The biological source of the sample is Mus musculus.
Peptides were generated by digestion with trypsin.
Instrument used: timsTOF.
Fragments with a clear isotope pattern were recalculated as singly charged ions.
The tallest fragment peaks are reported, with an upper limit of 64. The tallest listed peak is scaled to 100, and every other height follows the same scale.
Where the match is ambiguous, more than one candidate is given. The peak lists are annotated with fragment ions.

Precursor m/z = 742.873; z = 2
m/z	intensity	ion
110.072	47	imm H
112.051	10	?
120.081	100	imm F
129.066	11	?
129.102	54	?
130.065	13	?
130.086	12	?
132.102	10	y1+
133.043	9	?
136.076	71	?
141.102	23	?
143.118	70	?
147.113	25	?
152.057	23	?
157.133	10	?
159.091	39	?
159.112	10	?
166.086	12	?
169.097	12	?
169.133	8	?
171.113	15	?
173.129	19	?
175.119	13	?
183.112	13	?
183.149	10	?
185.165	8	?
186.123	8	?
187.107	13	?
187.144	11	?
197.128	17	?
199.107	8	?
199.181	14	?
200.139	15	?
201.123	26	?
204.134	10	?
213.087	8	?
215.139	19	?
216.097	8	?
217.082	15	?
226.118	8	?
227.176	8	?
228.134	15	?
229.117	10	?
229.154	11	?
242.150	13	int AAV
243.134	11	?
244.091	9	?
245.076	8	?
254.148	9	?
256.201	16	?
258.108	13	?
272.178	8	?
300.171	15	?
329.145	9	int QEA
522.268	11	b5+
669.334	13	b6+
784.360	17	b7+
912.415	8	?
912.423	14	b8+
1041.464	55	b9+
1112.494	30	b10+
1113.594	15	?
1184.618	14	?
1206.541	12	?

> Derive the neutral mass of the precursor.
Subtract 1.00728 from the m/z and multiply the result by 2: 1483.731 Da.

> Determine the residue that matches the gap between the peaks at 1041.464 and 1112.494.
They sit 71.030 apart, and that matches alanine (A) (residue mass 71.037).

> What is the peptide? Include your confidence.
HIEAAFDQEAAAVL (confidence 99%)

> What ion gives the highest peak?
You are looking at imm F at m/z 120.081, which corresponds to the immonium ion of phenylalanine.

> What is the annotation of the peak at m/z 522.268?
m/z 522.268: b5+, the first 5 residues (HIEAA), charge 1+.